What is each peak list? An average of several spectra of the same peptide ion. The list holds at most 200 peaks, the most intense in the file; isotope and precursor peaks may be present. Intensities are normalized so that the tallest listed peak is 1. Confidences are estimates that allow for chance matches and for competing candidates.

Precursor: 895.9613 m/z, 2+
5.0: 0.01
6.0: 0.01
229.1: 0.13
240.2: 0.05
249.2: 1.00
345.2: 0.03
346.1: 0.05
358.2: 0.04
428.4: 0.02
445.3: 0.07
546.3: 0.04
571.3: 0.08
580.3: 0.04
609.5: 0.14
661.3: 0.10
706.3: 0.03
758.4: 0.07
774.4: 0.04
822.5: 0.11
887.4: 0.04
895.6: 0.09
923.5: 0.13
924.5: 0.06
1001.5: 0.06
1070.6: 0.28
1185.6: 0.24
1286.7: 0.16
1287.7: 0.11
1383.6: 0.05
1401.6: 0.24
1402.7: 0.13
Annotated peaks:
609.5: y(5)
822.5: y(7) +VN
923.5: y(8) +T
1070.6: y(9) +F
1185.6: y(10) +D
1286.7: y(11) +T
1401.6: y(12) +D
758.4: y(13)++ +L
229.1: y(2)-NH3
706.3: y(6)-NH3
1383.6: y(12)-H2O
249.2: a(2)
924.5: y(8) isotope
1287.7: y(11) isotope
1402.7: y(12) isotope
Shortlist:
1. YLLDTDFTVNDEL(+6)VK	99%
Chemical formula: C75[13C]6H125N17O28; Intensity explained: 79%; Protein match: Bifunctional glutathionylspermidine synthetase/amidase (gss, P0AES0); Taxon: Escherichia coli; Order taken from the database: Y1-L2, V9-N10, D11-K15

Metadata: The specimen is from Escherichia coli. Precursor fragmentation: HCD. Fragment tolerance: 0.5 m/z.